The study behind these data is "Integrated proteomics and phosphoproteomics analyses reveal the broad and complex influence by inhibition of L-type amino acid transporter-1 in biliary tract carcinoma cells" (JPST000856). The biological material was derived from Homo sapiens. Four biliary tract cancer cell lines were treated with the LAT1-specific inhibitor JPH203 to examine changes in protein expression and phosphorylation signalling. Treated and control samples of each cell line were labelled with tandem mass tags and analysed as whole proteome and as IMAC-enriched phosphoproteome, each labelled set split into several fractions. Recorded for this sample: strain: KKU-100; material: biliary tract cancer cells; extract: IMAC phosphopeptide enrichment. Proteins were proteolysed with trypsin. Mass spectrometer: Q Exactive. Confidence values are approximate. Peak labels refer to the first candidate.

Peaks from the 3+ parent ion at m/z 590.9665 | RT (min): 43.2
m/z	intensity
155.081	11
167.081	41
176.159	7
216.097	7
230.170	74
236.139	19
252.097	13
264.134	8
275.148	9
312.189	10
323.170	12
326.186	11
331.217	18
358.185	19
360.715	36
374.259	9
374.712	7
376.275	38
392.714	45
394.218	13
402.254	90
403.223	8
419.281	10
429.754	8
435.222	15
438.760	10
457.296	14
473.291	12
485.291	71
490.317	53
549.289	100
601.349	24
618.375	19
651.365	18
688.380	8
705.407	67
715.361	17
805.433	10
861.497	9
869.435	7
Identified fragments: 376.275 (y1), 490.317 (y2), 618.375 (y3), 705.407 (y4), 861.497 (y6), 331.217 (b1), 402.254 (b2), 549.289 (b3), 473.291 (y2-NH3), 601.349 (y3-NH3), 688.380 (y4-NH3), 485.291 (b3-CH4SO), 715.361 (b5-H3PO4), 869.435 (b7-H3PO4), 374.259 (a2), 155.081 (PG internal), 216.097 (SQ internal), 230.170 (intact tag)
ID: [TMT6plex]-TAM[Oxidation]PS[Phospho]PGVSQNK[TMT6plex]
Certainty: 99%
Modified residues: a TMT 6/10/11-plex tag on the N-terminus, oxidation on M3, phosphorylation on S5 and a TMT 6/10/11-plex tag on K12 | Precursor mass error: -0.7 ppm | Intensity explained: 65% | Protein match: B-cell CLL/lymphoma 9-like protein (BCL9L, Q86UU0) | Position in protein: 1013-1024 | Taxon: Homo sapiens